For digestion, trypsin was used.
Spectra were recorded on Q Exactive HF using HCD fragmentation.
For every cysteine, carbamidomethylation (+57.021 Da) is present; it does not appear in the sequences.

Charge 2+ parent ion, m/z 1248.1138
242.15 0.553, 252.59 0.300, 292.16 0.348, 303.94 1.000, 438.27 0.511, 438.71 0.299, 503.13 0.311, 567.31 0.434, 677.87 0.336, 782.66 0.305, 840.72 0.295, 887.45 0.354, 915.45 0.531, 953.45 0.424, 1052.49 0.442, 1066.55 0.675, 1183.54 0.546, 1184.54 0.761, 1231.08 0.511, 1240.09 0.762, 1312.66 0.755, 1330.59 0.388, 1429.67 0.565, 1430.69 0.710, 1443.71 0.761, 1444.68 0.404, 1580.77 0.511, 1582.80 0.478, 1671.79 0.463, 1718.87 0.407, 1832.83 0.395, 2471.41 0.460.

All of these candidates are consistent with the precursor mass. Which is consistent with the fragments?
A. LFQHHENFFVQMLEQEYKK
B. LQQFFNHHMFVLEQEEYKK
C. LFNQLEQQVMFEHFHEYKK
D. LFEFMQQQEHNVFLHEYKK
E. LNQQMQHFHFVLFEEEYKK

B, namely LQQFFNHHMFVLEQEEYKK. Matched fragment ions of the b and y series: 3 for A, 14 for B, 2 for C, 4 for D and 2 for E.

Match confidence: very high
Fragment matches: b2 242.15, int YK 292.16, y3 438.27, y4 567.31, a7 887.45, b7 915.45, y7 953.45, b8 1052.49, y8 1066.55, b9 1183.54, b9 isotope 1184.54, y10 1312.66, b10 1330.59, b11 1429.67, b11 isotope 1430.69, y11 1443.71, y12 1580.77, b13 1671.79